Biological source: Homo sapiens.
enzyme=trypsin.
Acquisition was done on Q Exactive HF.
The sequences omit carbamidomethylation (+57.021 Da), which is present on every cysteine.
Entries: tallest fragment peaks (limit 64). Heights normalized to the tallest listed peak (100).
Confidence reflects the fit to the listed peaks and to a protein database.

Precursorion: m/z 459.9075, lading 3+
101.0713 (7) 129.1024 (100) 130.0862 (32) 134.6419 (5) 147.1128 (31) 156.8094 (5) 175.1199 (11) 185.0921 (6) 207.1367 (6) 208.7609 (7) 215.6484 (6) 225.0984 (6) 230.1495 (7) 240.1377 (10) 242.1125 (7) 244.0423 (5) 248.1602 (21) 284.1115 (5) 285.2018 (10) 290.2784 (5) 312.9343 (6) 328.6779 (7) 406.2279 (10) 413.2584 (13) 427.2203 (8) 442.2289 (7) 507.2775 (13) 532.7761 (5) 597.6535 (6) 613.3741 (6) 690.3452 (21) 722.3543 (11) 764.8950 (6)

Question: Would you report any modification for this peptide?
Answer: No, nothing to report.

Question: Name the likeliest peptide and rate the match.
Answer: {"RKQQDGGTTGTTK": "confident, 99%"}

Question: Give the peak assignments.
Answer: imm. Q (101.0713), y1-18 (129.1024), y1-17 (130.0862), y1 (147.1128), b3^2 (207.1367), y2-18 (230.1495), y2 (248.1602), b2 (285.2018), b5^2 (328.6779), y4 (406.2279), b3 (413.2584), b8-18^2 (427.2203), y5 (507.2775), y8 (722.3543)

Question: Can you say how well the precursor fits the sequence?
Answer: Error in ppm: -0.1 (calculated m/z 459.9075).